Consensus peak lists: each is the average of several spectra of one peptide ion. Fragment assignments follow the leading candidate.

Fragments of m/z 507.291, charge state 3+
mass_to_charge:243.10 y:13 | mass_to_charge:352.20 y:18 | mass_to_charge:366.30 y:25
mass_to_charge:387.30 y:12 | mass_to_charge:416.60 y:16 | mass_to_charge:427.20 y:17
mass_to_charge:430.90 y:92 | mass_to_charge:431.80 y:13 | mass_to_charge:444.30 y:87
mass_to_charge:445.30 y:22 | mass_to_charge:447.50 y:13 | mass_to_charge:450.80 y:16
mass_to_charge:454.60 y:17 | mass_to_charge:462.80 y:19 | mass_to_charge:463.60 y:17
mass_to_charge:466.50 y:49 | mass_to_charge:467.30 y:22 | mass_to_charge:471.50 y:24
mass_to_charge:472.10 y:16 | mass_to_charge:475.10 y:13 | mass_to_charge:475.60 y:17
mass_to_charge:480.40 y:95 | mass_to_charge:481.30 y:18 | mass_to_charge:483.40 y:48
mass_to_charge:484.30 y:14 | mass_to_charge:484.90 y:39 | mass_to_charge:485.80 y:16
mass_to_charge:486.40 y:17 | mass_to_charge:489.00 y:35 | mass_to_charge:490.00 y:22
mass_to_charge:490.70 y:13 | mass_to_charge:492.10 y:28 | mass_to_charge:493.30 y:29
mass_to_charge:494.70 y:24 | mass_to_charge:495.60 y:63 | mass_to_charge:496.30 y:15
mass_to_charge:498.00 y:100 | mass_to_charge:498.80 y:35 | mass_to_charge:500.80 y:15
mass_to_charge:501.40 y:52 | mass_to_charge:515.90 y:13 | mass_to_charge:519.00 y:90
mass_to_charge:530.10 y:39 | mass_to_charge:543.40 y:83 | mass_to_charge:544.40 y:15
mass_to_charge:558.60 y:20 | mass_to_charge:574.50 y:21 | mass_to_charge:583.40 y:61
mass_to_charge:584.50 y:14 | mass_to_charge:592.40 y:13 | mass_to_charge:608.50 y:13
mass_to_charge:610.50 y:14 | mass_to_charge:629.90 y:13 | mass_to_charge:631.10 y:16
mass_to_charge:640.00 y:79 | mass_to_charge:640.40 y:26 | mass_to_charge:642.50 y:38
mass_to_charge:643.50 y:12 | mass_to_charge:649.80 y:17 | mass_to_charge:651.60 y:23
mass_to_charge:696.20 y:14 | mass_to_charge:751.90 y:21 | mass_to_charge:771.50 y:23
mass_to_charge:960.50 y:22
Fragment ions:
387.30  y3
444.30  y4
543.40  y5
642.50  y6
771.50  y7
483.40  y9^2+
519.00  y10^2+
583.40  y11^2+
640.00  y12^2+
430.90  b8-H2O^2+
480.40  b9-H2O^2+
427.20  y12^3+ or y4-NH3
501.40  p-H2O^3+
445.30  y4 iso1
544.40  y5 iso1
643.50  y6 iso1
Top hit: QLLEAGHEVVGLVR
Estimated probability: 99%
Modified residues: none
Organism: Schizosaccharomyces pombe
Order not fixed by the main ion series: Q1-L2, G6-H7, L12-R14

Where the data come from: The sample originates from Schizosaccharomyces pombe. Precursors were fragmented using CID. Low-resolution MS/MS; allow 0.5 m/z on fragment masses.